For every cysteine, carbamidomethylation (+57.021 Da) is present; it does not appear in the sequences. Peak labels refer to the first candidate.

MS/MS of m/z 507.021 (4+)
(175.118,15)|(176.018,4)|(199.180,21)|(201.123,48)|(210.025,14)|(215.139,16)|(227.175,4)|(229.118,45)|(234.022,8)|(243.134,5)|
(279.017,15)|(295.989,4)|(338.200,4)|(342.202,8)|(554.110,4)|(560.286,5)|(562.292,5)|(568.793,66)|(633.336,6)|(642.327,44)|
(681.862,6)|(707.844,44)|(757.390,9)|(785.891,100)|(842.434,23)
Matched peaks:
m/z 175.118: y_1
m/z 568.793: y_9(2+)
m/z 642.327: y_10(2+)
m/z 707.844: y_11(2+)
m/z 785.891: y_13(2+)
m/z 842.434: y_14(2+)
m/z 229.118: b_2
m/z 342.202: b_3
m/z 201.123: a_2
m/z 199.180: LL-28 internal
m/z 215.139: EL-28 internal
m/z 227.175: LL internal
m/z 243.134: EL internal
First choice: VELLGVMFPERAEHIER
Reliability: 0.99
Other contenders: nothing close
Chemical formula: C90H145N25O26S
Calculated monoisotopic mass: 2024.0513 Da
Explained intensity: 84%
Source protein: Pyoverdine synthetase D (pvdD, Q9I182)
Location: 2300-2316
Species: Pseudomonas aeruginosa
Precursor neutral mass: 2024.055 Da
Order not fixed by the main ion series: V1-E2, G5-V6, P9-E16

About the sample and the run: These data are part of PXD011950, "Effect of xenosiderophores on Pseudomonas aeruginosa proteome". The sample analysed here came from Pseudomonas aeruginosa PAO1. The sample: strain: PAO1; material: cell lysate; medium: iron-starvation medium. Proteolysis: trypsin. Data were collected on Q Exactive.